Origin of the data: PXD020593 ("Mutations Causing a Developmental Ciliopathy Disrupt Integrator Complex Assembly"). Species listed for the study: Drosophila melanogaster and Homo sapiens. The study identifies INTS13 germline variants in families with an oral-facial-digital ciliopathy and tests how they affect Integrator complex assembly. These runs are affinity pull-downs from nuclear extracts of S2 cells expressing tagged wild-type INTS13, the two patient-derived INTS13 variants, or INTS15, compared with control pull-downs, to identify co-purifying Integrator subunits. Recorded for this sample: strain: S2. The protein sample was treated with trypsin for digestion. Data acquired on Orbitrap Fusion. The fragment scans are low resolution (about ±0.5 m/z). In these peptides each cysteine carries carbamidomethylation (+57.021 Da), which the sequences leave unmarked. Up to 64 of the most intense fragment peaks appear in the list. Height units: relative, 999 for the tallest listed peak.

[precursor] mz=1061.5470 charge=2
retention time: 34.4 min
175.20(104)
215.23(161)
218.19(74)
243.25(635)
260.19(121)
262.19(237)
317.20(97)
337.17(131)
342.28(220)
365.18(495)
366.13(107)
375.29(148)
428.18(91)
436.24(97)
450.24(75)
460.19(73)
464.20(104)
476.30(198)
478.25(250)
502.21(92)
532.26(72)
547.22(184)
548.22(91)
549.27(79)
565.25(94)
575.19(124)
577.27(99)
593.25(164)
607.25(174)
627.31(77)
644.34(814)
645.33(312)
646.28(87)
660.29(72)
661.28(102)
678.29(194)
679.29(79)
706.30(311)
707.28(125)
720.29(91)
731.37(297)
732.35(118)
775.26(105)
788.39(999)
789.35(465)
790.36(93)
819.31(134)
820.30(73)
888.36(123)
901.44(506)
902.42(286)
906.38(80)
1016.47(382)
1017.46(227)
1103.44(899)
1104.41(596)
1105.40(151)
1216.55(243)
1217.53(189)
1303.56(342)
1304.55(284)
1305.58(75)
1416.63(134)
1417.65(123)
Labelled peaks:
175.20 y1 +R
262.19 y2 +S
375.29 y3 +L
476.30 y4 +T
547.22 y5 +A
644.34 y6 +P
731.37 y7 +S
788.39 y8 +G
901.44 y9 +I
1016.47 y10 +D
1103.44 y11 +S
1216.55 y12 +L
1303.56 y13 +S
1416.63 y14 +L
243.25 b2 +IE
342.28 b3 +V
502.21 b4 +C
706.30 b6 +GF
819.31 b7 +L
906.38 b8 +S
627.31 y6-NH3
888.36 b8-H2O
215.23 a2
678.29 a6
645.33 y6 13C
707.28 b6 13C
732.35 y7 13C
789.35 y8 13C
820.30 b7 13C
902.42 y9 13C
1017.46 y10 13C
1104.41 y11 13C
1217.53 y12 13C
1304.55 y13 13C
1417.65 y14 13C
Suggested sequence: IEVCGFLSLSDIGSPATLSR
Confidence: 99%
Could also be: none
Modified residues: only the fixed ones
Explained intensity: 75%
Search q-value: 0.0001
Protein match: Integrator complex subunit 14 (IntS14, Q9VPY0)
Residues: 276-295
Precursor neutral mass: 2121.079 Da
Stretches of unproven order: I1-E2, G5-F6